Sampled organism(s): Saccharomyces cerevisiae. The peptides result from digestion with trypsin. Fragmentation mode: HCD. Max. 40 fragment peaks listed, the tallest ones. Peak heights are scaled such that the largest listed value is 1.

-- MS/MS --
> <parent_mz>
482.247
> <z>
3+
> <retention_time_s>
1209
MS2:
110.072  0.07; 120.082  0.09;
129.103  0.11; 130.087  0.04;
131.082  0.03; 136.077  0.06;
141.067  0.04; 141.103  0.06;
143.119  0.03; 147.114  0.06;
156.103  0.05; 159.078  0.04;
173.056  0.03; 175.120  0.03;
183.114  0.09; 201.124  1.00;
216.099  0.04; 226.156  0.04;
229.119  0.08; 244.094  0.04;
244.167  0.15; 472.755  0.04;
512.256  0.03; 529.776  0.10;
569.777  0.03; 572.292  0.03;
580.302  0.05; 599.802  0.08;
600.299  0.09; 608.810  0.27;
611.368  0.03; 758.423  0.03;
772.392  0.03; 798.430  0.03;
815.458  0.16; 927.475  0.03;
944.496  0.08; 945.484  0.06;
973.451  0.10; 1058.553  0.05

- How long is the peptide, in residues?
  The peptide is 13 residues long.

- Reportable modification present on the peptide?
  Modifications to report: none.

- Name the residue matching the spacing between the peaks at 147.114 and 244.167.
  They sit 97.053 apart, and that matches proline (P) (residue mass 97.053).

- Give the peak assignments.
  147.114 [y1], 244.167 [y2], 611.368 [y5], 815.458 [y7], 944.496 [y8], 472.755 [y8++], 1058.553 [y9], 529.776 [y9++], 580.302 [y10++], 608.810 [y11++], 229.119 [b2], 129.103 [y1-H2O], 130.087 [y1-NH3], 226.156 [y2-H2O], 798.430 [y7-NH3], 927.475 [y8-NH3], 599.802 [y11-H2O++], 600.299 [y11-NH3++], 973.451 [b9-NH3], 201.124 [a2], 131.082 [internal-GT-CO], 141.067 [internal-GT-H2O], 159.078 [internal-GT], 216.099 [internal-TN], 244.094 [internal-NE], 120.082 [imm(F)]

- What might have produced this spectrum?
  DLGTNEGFRPNPK (prob. 99%)

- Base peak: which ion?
  m/z 201.124 is due to a2, that is, the first 2 residues (DL), charge 1+, minus CO.